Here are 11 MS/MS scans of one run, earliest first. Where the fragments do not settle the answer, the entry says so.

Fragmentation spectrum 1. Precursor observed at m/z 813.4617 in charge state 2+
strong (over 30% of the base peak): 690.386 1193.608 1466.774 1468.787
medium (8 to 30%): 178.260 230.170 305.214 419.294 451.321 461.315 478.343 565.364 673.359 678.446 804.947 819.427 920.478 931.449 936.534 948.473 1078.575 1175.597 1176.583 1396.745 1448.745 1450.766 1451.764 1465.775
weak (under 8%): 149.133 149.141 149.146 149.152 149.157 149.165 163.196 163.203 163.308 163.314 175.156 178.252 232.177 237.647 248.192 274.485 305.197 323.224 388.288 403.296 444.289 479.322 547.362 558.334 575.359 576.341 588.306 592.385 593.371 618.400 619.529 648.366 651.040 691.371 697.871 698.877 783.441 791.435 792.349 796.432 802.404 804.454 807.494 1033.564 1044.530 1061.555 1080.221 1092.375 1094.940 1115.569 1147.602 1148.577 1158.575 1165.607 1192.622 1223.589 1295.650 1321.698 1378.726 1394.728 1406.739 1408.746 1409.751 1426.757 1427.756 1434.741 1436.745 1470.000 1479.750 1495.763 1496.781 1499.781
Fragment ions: y1 +K(+304.21) 451.321, y2 +N 565.364, y3 +L 678.446, y4 +E 807.494, y5 +E 936.534, y7 +ND 1165.607, b1 +(+304.21)-R 461.315, b2 +N 575.359, b3 +D 690.386, b4 +E 819.427, b5 +E 948.473, b6 +L 1061.555, b7 +N 1175.597, b7^2 588.306, y7-H2O 1147.602, y7-NH3 1148.577, b2-NH3 558.334, b3-NH3 673.359, b4-NH3 802.404, b5-NH3 931.449, b6-NH3 1044.530, b7-NH3 1158.575, a2 547.362, a4 791.435, a5 920.478, a6 1033.564, p-H2O^2 804.454, p-NH3^2 804.947, tag ion 305.214
Peptide matches:
  (+304.21)-RNDEELNK(+304.21) [high]
Modifications: a TMTpro tag on the N-terminus and a TMTpro tag on K8; Formula: C56[13C]14H118N16[15N]4O23

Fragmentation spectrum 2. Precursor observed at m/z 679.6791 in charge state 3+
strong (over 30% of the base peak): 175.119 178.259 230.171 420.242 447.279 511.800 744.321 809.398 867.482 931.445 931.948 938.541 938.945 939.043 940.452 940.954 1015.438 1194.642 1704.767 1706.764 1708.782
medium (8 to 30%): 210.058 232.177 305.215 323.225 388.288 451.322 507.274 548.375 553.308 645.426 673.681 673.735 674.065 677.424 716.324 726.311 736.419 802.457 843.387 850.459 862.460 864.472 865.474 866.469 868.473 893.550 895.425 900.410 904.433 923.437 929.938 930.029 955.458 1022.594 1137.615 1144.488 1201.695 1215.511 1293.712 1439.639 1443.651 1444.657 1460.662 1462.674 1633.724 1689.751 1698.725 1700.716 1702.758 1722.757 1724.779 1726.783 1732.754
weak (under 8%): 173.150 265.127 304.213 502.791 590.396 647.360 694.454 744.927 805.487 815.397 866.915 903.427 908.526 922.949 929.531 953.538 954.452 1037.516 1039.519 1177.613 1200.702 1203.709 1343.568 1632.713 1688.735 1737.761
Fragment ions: y1 +R 175.119, y2^2 +K(+304.21) 304.213, y3 +S 694.454, y5 +AQ 893.550, y5^2 447.279, y6 +E 1022.594, y6^2 511.800, y7 +D 1137.615, y8 +G 1194.642, y9 +V 1293.712, y9^2 647.360, b1 +(+304.21)-D 420.242, y2-NH3 590.396, y3-NH3 677.424, y4-NH3 805.487, y6-H2O^2 502.791, y8-NH3 1177.613, b11-NH3^2 922.949, p-NH3^3 673.681, tag ion 305.215
Peptide matches:
  (+304.21)-DC(+57.02)YVGDEAQSK(+304.21)R selected as M+1 [fairly high]
Modifications: a TMTpro tag on the N-terminus, carbamidomethylation on C2 and a TMTpro tag on K11; Formula: C73[13C]14H140N20[15N]4O29S; Source protein: Beta-actin-like protein 2 (Actbl2, Q8BFZ3)

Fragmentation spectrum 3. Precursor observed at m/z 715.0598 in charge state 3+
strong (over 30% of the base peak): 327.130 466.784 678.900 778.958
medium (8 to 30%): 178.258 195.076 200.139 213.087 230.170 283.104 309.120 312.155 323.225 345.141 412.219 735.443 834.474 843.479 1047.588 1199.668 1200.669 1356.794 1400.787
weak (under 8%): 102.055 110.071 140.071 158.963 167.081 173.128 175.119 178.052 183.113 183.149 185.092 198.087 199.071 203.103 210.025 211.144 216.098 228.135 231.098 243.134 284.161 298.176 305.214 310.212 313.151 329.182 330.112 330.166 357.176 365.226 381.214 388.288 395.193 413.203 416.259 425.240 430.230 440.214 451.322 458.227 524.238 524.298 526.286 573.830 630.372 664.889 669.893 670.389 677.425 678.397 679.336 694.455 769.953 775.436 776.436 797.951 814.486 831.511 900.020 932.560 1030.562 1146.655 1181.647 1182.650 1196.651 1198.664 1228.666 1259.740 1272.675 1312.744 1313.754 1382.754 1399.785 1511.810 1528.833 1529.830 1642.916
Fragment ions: y1 +R 175.119, y3 +SK(+304.21) 694.455, y4 +H 831.511, y4^2 416.259, y5 +T 932.560, y5^2 466.784, y6 +D 1047.588, y6^2 524.298, y7 +V 1146.655, y7^2 573.830, y8 +L 1259.740, y8^2 630.372, y9 +P 1356.794, y9^2 678.900, y10^2 +L 735.443, y11^2 +S 778.958, y12^2 +E 843.479, y13^2 +L 900.020, b2 +ET 231.098, b3 +N 345.141, b4 +L 458.227, y3-NH3 677.425, y4-NH3 814.486, y6-NH3 1030.562, y9-H2O^2 669.893, y9-NH3^2 670.389, y11-H2O^2 769.953, y12-H2O^2 834.474, b2-H2O 213.087, b3-H2O 327.130, b4-H2O 440.214, a1 102.055, a2 203.103, a4 430.230, internal-LP-CO 183.149, internal-TN-H2O 198.087, internal-NL-CO 200.139, internal-LP 211.144, internal-TN 216.098, internal-NL 228.135, internal-LE 243.134, internal-SLP 298.176, internal-PLV 310.212, internal-LES-H2O 312.155, internal-TNL 329.182, internal-LES 330.166, internal-NLE 357.176, internal-PLVD 425.240, internal-PLVDT 526.286, immonium H 110.071, tag ion 305.214
Peptide matches:
  ETNLESLPLVDTHSK(+304.21)R [high]
Modifications: a TMTpro tag on K15; Formula: C86[13C]7H156N24[15N]2O31; Source protein: Vimentin (Vim, P20152)

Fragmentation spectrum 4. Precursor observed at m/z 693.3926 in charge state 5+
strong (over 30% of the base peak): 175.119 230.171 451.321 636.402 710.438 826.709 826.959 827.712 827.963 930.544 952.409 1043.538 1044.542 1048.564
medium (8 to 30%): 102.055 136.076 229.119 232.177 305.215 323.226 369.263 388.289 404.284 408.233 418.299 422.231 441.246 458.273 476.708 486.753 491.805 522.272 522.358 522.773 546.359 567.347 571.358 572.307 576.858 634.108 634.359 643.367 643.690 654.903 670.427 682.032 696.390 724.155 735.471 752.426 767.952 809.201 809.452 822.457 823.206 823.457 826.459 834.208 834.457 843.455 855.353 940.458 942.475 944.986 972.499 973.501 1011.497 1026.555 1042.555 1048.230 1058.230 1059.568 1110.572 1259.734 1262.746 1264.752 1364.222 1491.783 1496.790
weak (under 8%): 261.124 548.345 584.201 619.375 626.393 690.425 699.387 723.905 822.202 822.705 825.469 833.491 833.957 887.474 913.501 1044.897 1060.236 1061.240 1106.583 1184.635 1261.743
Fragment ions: y1 +R 175.119, y4 +PSV 458.273, y5 +L 571.358, y6 +V 670.427, y7 +Y 833.491, y8 +P 930.544, y10^2 +GK(+304.21) 710.438, y11^2 +N(+0.98) 767.952, y12^2 +D 825.469, y15^2 +YRD 1042.555, y17^2 +GA 1106.583, y19^2 +GV 1184.635, b1^2 +(+304.21)-K(+304.21) 369.263, b3^2 +MN 491.805, b4^2 +L 548.345, b5^2 +G 576.858, b6^2 +V 626.393, b7^2 +G 654.903, b8^2 +A 690.425, b12^3 643.690, b13^3 +N(+0.98) 682.032, y4-NH3 441.246, immonium Y 136.076, tag ion 305.215
Peptide matches:
  (+304.21)-K(+304.21)MNLGVGAYRDDN(+0.98)GK(+304.21)PYVLPSVR [high]
Modifications: a TMTpro tag on the N-terminus, a TMTpro tag on K1, deamidation on N13 and a TMTpro tag on K15; Formula: C136[13C]21H255N35[15N]6O43S; Source protein: Aspartate aminotransferase, mitochondrial (Got2, P05202)

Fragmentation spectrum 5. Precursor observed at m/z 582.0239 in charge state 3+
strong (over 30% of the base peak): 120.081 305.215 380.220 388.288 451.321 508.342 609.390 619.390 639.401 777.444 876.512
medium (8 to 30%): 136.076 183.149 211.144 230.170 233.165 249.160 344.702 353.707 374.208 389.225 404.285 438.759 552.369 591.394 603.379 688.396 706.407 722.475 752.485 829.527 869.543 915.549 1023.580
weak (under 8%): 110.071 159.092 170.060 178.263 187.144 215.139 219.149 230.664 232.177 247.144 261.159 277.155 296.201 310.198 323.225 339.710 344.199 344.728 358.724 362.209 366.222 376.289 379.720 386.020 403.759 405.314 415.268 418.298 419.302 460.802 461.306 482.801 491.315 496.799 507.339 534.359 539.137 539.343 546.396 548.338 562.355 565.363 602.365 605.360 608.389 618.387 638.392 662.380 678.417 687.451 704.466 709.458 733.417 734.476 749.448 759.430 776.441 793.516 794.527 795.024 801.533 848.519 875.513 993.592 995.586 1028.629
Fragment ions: y1 +K(+304.21) 451.321, y2 +T 552.369, y3 +S 639.401, y4 +L 752.485, y5 +Y 915.549, y6 +L 1028.629, b2 +K(+304.21)W 619.390, b2^2 310.198, b3^2 +P 358.724, b4 +L 829.527, b4^2 415.268, b5^2 +Y 496.799, y2-H2O 534.359, y4-H2O 734.476, b2-NH3 602.365, a1 405.314, a2 591.394, a4 801.533, internal-PLY 374.208, immonium Y 136.076, immonium W 159.092, tag ion 305.215
Peptide matches:
  K(+304.21)WPLYLSTK(+304.21) [medium]
  (+304.21)-KWPLYLSTK(+304.21) [very low]
Too few site-determining ions to place the modification firmly.
Source protein: Isocitrate dehydrogenase [NADP], mitochondrial (Idh2, P54071)

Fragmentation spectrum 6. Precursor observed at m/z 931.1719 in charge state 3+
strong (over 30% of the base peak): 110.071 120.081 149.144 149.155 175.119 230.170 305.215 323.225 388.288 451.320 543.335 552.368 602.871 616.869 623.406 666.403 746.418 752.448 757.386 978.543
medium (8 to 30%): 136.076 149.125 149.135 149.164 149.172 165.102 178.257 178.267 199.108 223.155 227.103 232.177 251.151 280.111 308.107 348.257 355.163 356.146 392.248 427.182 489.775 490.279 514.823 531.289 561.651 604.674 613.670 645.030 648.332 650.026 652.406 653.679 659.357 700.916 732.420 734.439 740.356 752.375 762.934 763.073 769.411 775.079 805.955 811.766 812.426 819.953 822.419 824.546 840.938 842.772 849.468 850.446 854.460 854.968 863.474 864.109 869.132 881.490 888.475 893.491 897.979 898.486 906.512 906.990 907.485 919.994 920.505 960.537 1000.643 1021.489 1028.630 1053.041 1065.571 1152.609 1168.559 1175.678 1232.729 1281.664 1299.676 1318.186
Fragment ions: y1 +K(+304.21) 451.320, y2 +T 552.368, y3 +A 623.406, y4 +E 752.448, y5 +E 881.490, y6 +P 978.543, y6^2 489.775, y7 +S 1065.571, y8 +S 1152.609, y9 +F 1299.676, b1 +(+304.21)-S 392.248, b2 +K(+304.21) 824.546, b4 +GF 1028.630, b4^2 514.823, b5^2 +G 543.335, b6 +F 1232.729, b6^2 616.869, b7^2 +V 666.403, b8^2 +C(+57.02) 746.418, b9^2 +F 819.953, b10^2 +S 863.474, b11^2 +S 906.990, y4-H2O 734.439, y6-H2O 960.537, y9-H2O 1281.664, b10-H2O^2 854.460, b11-H2O^2 897.979, a4 1000.643, internal-PEE 356.146, internal-PEEA 427.182, immonium F 120.081, tag ion 305.215, y6^2+i 490.279, b10-H2O^2+i 854.968, b11-H2O^2+i 898.486, b11^2+i 907.485
Peptide matches:
  (+304.21)-SK(+304.21)GFGFVC(+57.02)FSSPEEATK(+304.21) selected as M+1 [high]
Modifications: a TMTpro tag on the N-terminus, a TMTpro tag on K2, carbamidomethylation on C8 and a TMTpro tag on K17; Formula: C108[13C]21H199N23[15N]6O36S

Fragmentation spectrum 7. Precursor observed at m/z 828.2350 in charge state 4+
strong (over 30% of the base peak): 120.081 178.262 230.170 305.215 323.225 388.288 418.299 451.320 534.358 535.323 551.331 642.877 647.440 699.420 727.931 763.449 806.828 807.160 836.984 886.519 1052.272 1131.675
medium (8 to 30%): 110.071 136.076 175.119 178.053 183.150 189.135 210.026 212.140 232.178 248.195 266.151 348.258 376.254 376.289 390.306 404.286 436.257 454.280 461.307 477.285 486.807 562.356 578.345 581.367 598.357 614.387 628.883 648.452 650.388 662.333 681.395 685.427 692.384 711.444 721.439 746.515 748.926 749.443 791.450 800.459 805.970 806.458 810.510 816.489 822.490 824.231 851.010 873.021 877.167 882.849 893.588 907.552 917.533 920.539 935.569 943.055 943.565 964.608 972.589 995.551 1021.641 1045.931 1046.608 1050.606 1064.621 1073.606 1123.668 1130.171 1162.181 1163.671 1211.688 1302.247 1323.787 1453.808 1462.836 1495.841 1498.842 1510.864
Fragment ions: y1 +R(+14.02) 189.135, y4 +PAP 454.280, y5 +P 551.331, y7 +GI 721.439, y8 +T 822.490, y9 +L 935.569, y10 +E 1064.621, y11 +F 1211.688, y13^2 +GK(+304.21) 851.010, y14^2 +L 907.552, b1 +(+304.21)-A 376.254, b5^2 578.345, b7^2 +NN 692.384, b8^2 +L 748.926, b12^2 1123.668, b12^3 749.443, b16^3 882.849, b17^3 +I 920.539, y10-H2O 1046.608, a1 348.258, immonium F 120.081, tag ion 305.215
Peptide matches:
  (+304.21)-AMTK(+304.21)DNNLLGK(+304.21)FELTGIPPAPR(+14.02) [fairly high]
Modifications: a TMTpro tag on the N-terminus, a TMTpro tag on K4, a TMTpro tag on K11 and methylation on R22; Formula: C131[13C]21H252N32[15N]6O40S; Source protein: Heat shock cognate 71 kDa protein (Hspa8, P63017)

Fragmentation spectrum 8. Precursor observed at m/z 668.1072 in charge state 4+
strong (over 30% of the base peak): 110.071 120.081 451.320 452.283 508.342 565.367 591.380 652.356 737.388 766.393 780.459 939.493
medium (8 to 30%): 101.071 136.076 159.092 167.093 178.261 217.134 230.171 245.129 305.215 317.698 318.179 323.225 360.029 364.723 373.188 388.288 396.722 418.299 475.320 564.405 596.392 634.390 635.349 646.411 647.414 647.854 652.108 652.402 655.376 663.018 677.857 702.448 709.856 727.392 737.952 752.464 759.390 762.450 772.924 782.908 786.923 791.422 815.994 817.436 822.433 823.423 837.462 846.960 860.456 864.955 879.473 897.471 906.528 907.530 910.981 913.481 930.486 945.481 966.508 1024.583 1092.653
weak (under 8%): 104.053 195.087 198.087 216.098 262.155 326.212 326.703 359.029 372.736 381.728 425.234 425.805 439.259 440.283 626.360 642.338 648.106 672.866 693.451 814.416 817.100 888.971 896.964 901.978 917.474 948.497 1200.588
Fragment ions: y1 +K(+304.21) 451.320, y2 +G 508.342, y3 +M(+15.99) 655.376, y4^2 +H 396.722, y5^2 +G 425.234, y10^2 709.856, y11^2 +V 759.390, y12^2 +Q 823.423, y14^2 +PF 945.481, b1 +(+304.21)-F 452.283, b2 +L 565.367, b3 +S 652.402, b4 +Q 780.459, b6 +PF 1024.583, y3-CH4SO 591.380, y4-CH4SO^2 364.723, y10-CH4SO^2 677.857, y11-CH4SO^2 727.392, y12-CH4SO^2 791.422, y12-H2O^2 814.416, y14-CH4SO^2 913.481, b3-H2O 634.390, b4-H2O 762.450, a4 752.464, p-CH4SO^4 652.108, internal-QPF 373.188, immonium Q 101.071, immonium M 104.053, immonium H 110.071, immonium F 120.081, tag ion 305.215, p-CH4SO^4+i 652.356
Peptide matches:
  (+304.21)-FLSQPFQVAEVFTGHM(+15.99)GK(+304.21) and a sodium ion in place of a proton (+21.982 Da), position not fixed by the fragments [fairly high]
Source protein: ATP synthase F(1) complex catalytic subunit beta, mitochondrial (Atp5f1b, P56480)

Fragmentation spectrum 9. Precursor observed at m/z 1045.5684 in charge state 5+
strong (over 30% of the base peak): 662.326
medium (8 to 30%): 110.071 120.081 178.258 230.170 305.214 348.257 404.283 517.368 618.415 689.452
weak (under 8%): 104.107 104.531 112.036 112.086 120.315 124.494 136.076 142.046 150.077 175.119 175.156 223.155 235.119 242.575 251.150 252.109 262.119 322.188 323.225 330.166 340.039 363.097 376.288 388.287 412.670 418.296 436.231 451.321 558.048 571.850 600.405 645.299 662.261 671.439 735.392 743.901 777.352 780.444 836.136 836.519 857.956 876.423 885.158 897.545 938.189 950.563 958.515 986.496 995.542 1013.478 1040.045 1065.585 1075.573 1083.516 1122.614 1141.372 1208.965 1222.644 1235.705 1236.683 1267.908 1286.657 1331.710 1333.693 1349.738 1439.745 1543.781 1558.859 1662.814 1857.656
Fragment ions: y1 +R 175.119, y2 +F 322.188, y3 +N 436.231, y5 +PE 662.326, y6 +D 777.352, y7 +V 876.423, y8 +H 1013.478, y10 +K(+304.21)L 1558.859, b1 +(+304.21)-V 404.283, b2 +I 517.368, b3 +T 618.415, b4 +A 689.452, b5 +F 836.519, b6 +N 950.563, b7 +D 1065.585, b8 +G 1122.614, b9 +L 1235.705, b10 +N 1349.738, b11^2 +H 743.901, b13^2 +LD 857.956, y5-NH3 645.299, b3-H2O 600.405, b4-H2O 671.439, b11-NH3^2 735.392, a1 376.288, internal-HL-CO 223.155, internal-HL 251.150, internal-NH 252.109, internal-FN 262.119, internal-LSE 330.166, immonium H 110.071, immonium R-NH3 112.086, immonium F 120.081, tag ion 305.214
Peptide matches:
  (+304.21)-VITAFNDGLNHLDSLK(+304.21)GTFASLSELHC(+57.02)DK(+304.21)LHVDPENFR selected as M+1 [fairly high]
Modifications: a TMTpro tag on the N-terminus, a TMTpro tag on K16, carbamidomethylation on C27 and a TMTpro tag on K29; Formula: C214[13C]21H368N56[15N]6O69S

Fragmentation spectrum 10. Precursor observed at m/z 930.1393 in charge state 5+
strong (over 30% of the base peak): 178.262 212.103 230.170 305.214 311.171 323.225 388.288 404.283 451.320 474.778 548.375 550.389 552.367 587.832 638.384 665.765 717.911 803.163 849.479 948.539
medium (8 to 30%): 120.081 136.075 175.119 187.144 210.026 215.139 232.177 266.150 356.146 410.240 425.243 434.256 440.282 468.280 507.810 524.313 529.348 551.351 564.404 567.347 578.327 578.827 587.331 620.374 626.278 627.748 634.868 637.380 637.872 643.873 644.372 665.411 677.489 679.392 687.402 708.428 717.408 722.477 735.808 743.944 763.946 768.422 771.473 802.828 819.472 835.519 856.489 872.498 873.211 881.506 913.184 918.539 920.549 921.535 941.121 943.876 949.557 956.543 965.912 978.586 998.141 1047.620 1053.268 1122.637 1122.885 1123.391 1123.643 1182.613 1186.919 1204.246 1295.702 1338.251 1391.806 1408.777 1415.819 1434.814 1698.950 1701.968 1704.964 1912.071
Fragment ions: y1 +R 175.119, y4 +LQI 529.348, y6 +IE 771.473, y9^2 +PK(+304.21)D 708.428, y14 1912.071, y14^2 956.543, y20^3 943.876, b1 +(+304.21)-V 404.283, b2 +F 551.351, b3 +S 638.384, b5 +PN 849.479, b6 +V 948.539, b7 +V 1047.620, b21^2 1415.819, y10-NH3^2 763.946, y12-NH3 1698.950, b3-H2O 620.374, a6 920.549, internal-PNV 311.171, internal-PNVV 410.240, internal-PGMTK(+304.21) 819.472, internal-PGMTK(+304.21)V 918.539, immonium F 120.081, tag ion 305.214
Peptide matches:
  (+304.21)-VFSPNVVNLTLVDLPGMTK(+304.21)VPVGDQPK(+304.21)DIELQIR selected as M+2 [fairly high]
Modifications: a TMTpro tag on the N-terminus, a TMTpro tag on K19 and a TMTpro tag on K27; Formula: C192[13C]21H354N46[15N]6O59S; Source protein: Dynamin-1-like protein (Dnm1l, Q8K1M6)

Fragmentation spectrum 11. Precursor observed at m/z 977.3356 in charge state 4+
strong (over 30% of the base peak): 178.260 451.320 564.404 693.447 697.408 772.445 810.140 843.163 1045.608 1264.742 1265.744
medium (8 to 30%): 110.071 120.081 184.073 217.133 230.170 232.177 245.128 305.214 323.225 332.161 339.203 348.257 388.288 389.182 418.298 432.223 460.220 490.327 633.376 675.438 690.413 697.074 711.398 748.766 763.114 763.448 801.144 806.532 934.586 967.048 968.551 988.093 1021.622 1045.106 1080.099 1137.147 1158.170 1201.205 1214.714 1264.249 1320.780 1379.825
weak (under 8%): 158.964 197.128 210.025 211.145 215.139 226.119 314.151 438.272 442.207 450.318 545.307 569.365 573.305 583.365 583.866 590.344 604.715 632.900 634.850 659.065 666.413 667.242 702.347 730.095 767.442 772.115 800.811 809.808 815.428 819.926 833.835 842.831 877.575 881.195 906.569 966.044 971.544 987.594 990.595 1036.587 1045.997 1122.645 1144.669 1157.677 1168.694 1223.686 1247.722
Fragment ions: y1 +K(+304.21) 451.320, y2 +L 564.404, y3 +E 693.447, y4 +L 806.532, y5 +A 877.575, y6 +G 934.586, y7 +S 1021.622, y8 +F 1168.694, y9 +P 1265.744, y9^2 633.376, y18^3 842.831, b1 +(+304.21)-I 418.298, b3^2 +K(+304.21)E 490.327, b4^2 +W 583.365, b5^2 +V 632.900, b6 +D 1379.825, b6^2 690.413, b7^2 +K(+304.21) 906.569, b7^3 604.715, b8^2 +Y 988.093, b8^3 659.065, b9^2 +D 1045.608, b9^3 697.408, b11^2 +PG 1122.645, b11^3 748.766, b12^2 +A 1158.170, b12^3 772.445, b13^2 +L 1214.714, b13^3 810.140, b14^2 +V 1264.249, b14^3 843.163, b15^2 +I 1320.780, y3-H2O 675.438, y9-H2O 1247.722, internal-IP 211.145, internal-PF-CO 217.133, internal-PGA 226.119, internal-PF 245.128, internal-PFS-H2O 314.151, internal-PFS 332.161, internal-PGAL 339.203, internal-PFSG 389.182, internal-PGALV 438.272, internal-PFSGA 460.220, internal-PFSGAL 573.305, internal-DK(+304.21)Y 711.398, immonium F 120.081, tag ion 305.214, b4^2+i 583.866, b14^2+i 1264.742
Peptide matches:
  (+304.21)-IK(+304.21)EWVDK(+304.21)YDPGALVIPFSGALELK(+304.21) selected as M+1 [high]
Modifications: a TMTpro tag on the N-terminus, a TMTpro tag on K2, a TMTpro tag on K7 and a TMTpro tag on K24; Formula: C160[13C]28H298N32[15N]8O47; Source protein: Obg-like ATPase 1 (Ola1, Q9CZ30)

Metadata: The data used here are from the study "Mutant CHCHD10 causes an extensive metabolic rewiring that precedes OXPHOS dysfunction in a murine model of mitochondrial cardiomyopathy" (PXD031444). Sample from Mus musculus. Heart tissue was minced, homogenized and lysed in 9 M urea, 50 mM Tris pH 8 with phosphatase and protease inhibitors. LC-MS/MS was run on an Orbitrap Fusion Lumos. Sample conditions: material: heart. Digest: trypsin. How were the spectra acquired? On Orbitrap Fusion Lumos, using HCD.